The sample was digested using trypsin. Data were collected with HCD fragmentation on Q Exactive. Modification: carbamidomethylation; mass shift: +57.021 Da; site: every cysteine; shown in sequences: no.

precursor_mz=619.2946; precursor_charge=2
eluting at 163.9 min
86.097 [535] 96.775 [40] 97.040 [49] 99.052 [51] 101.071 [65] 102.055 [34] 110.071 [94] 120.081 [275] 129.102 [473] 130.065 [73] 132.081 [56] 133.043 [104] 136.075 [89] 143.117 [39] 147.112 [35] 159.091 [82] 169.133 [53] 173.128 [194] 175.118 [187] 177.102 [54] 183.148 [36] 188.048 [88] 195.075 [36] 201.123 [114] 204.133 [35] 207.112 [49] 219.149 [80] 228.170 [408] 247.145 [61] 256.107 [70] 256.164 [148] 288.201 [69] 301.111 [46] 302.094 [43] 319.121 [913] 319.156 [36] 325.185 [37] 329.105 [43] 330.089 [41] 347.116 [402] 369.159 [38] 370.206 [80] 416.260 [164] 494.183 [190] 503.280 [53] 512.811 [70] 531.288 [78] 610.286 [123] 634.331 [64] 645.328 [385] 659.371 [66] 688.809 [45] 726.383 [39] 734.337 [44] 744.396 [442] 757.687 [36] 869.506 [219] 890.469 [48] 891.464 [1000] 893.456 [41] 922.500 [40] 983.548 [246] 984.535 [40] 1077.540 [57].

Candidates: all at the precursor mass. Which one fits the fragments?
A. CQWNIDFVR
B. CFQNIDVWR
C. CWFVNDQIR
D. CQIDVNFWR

Choose C, CWFVNDQIR.

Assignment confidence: secure, 99%
Matched peaks:
86.10 Imm-L/I
101.07 Imm-Q
120.08 Imm-F
133.04 a1
159.09 Imm-W
175.12 y1
219.15 internal-FV-CO
247.15 internal-FV
288.20 y2
319.12 a2
329.11 b2-H2O
347.12 b2
416.26 y3
494.18 b3
531.29 y4
610.29 parent-H2O^2
645.33 y5
726.38 y6-H2O
744.40 y6
891.46 y7
1077.54 y8